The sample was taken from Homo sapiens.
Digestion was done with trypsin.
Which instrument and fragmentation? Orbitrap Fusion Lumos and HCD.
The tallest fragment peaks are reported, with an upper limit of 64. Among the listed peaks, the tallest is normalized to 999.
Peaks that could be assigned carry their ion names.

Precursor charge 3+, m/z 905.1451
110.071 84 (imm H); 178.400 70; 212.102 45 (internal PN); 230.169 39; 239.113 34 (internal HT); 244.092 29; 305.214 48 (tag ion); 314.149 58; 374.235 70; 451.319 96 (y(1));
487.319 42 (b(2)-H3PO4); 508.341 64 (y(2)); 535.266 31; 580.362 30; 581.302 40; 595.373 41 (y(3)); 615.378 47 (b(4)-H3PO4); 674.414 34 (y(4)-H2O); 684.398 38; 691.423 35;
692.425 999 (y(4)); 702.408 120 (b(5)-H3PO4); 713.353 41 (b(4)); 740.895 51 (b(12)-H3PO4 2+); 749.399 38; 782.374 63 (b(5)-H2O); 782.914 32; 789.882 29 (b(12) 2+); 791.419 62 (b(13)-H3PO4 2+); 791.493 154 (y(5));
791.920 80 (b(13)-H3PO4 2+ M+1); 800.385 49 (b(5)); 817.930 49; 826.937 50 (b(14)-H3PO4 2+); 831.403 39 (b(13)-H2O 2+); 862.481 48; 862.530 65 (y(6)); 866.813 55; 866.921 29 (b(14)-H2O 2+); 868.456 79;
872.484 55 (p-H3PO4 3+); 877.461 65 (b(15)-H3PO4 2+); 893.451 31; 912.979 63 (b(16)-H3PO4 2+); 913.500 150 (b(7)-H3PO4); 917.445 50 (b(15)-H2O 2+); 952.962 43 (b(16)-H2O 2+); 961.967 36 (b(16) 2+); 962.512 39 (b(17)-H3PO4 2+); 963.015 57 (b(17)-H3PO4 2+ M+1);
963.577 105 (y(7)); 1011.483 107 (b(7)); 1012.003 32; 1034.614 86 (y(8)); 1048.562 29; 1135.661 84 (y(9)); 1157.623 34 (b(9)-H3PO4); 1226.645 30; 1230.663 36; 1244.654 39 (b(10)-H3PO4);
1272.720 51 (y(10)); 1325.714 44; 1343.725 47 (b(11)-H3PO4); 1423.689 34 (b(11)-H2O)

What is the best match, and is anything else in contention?
(tmtpro)-S(ph)IGASPNPFSVHTATAVPSGK(tmtpro)
Chance of being right: 0.99
Alternatives: none